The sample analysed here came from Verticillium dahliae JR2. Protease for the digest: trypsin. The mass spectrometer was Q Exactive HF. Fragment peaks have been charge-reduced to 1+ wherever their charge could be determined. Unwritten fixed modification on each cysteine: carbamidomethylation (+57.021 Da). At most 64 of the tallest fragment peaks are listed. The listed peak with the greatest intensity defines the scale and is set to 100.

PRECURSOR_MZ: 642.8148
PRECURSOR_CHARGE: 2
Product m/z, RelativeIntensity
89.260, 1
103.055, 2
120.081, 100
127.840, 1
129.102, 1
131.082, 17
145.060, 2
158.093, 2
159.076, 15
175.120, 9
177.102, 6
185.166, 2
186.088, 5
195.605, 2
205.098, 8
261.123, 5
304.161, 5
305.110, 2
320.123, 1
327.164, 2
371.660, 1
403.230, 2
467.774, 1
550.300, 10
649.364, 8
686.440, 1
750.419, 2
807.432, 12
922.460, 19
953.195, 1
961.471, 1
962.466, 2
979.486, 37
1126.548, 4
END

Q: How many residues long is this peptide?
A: It has 12 residues.

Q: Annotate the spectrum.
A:
175.12 y1+
304.16 y2+
403.23 y3+
550.30 y4+
649.36 y5+
750.42 y6+
807.43 y7+
922.46 y8+
979.49 y9+
1126.55 y10+
159.08 b2+
158.09 y1-NH3+
961.47 y9-H2O+
962.47 y9-NH3+
131.08 a2+
177.10 internal FG-CO
205.10 internal FG
320.12 internal FGN[Deamidated]
120.08 Imm-F

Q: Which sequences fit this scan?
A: SAFGN[Deamidated]GTVFVER (confidence 0.99)

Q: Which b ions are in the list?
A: b2.

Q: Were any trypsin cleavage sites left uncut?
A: No, none.

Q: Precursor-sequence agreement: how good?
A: Calculated m/z 642.8146 implies an error of +0.3 ppm.